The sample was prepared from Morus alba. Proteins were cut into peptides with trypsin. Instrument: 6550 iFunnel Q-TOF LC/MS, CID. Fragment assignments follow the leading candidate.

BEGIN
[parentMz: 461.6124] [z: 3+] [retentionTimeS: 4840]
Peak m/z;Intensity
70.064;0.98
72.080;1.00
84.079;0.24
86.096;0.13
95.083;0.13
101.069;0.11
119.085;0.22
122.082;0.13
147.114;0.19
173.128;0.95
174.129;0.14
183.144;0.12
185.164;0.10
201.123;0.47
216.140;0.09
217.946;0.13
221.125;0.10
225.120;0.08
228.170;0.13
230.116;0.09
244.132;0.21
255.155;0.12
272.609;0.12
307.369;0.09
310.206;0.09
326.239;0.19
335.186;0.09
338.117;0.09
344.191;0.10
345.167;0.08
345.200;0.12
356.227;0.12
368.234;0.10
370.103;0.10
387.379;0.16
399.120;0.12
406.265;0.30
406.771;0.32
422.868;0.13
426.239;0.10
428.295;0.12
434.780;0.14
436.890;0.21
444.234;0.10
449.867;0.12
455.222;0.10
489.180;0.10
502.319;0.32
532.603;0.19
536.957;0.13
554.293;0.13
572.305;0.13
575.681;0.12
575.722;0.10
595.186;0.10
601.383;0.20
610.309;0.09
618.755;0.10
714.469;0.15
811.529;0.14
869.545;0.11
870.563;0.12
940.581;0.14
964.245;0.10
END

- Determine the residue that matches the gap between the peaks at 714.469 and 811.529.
  Spacing 97.060 -> proline (P), residue mass 97.053.

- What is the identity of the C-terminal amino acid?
  That is lysine (K).

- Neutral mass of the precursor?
  The neutral mass is 1381.815 Da, from (m/z − 1.00728) × 3.

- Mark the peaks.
  147.114 -> y_1 +K | 502.319 -> y_4 +ILE | 601.383 -> y_5 +V | 714.469 -> y_6 +L | 811.529 -> y_7 +P | 406.265 -> y_7^2 | 434.780 -> y_8^2 +G | 201.123 -> b_2 +TV | 572.305 -> b_7 | 426.239 -> b_5-H2O | 554.293 -> b_7-H2O | 173.128 -> a_2 | 70.064 -> Imm-P | 72.080 -> Imm-V | 84.079 -> Imm-K-NH3 | 86.096 -> Imm-L/I

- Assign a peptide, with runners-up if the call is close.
  TVSGVAGPLVILEK 0.99

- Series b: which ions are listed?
  b2 and b7.

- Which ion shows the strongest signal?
  At m/z 72.080 the ion is Imm-V, which denotes the immonium ion of valine.

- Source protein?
  V-type proton ATPase subunit (L484_006060, W9QL95, Morus notabilis), residues 101 to 114.

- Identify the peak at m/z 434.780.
  Peak m/z 434.780 -> y_8^2: the last 8 residues (GPLVILEK), charge 2+.